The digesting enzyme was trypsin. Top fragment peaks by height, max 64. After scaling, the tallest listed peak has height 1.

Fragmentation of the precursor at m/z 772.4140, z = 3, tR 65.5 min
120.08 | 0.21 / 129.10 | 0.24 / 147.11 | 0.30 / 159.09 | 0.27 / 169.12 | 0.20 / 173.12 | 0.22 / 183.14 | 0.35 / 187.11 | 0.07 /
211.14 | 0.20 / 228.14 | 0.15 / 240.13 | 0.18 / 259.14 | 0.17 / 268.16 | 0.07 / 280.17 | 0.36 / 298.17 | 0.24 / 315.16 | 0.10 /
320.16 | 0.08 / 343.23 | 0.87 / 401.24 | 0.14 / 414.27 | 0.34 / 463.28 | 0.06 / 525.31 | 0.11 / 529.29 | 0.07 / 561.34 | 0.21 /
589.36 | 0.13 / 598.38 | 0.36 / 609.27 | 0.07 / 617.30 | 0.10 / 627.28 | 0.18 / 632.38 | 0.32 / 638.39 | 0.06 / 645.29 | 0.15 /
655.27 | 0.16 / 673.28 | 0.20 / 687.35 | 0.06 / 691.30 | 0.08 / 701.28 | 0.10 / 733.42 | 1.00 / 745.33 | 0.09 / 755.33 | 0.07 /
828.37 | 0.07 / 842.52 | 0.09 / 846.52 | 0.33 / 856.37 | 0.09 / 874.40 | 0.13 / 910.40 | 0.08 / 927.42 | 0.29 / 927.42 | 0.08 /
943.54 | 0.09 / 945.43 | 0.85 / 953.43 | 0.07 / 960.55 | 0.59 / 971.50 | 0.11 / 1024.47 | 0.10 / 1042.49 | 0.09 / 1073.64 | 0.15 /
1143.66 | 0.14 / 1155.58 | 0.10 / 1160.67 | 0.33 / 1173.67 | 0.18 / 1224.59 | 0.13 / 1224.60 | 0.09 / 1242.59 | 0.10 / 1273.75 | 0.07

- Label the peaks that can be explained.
  m/z 343.23: y3 +PVK
m/z 414.27: y4 +A
m/z 561.34: y5 +F
m/z 632.38: y6 +A
m/z 733.42: y7 +T
m/z 960.55: y9 +NI
m/z 1073.64: y10 +L
m/z 1160.67: y11 +S
m/z 1273.75: y12 +L
m/z 874.40: b7
m/z 945.43: b8 +A
m/z 1042.49: b9 +P
m/z 1155.58: b10 +L
m/z 1242.59: b11 +S
m/z 755.33: b6-18
m/z 927.42: b8-18
m/z 1024.47: b9-18
m/z 1224.59: b11-18
m/z 320.16: int(TAF)
m/z 525.31: int(PLSLN)
m/z 638.39: int(PLSLNI)
m/z 120.08: imm. F
m/z 159.09: imm. W

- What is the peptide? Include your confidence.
  #1 WDDKEVTAPLSLNITAFAPVK: 99%

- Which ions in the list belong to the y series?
  y3, y4, y5, y6, y7, y9, y10, y11 and y12.

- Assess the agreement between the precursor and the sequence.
  Since the calculated m/z is 772.4142, the error works out to -0.3 ppm.

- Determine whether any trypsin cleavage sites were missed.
  1, after K4.

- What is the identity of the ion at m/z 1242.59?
  m/z 1242.59 represents b11, namely the first 11 residues (WDDKEVTAPLS), charge 1+.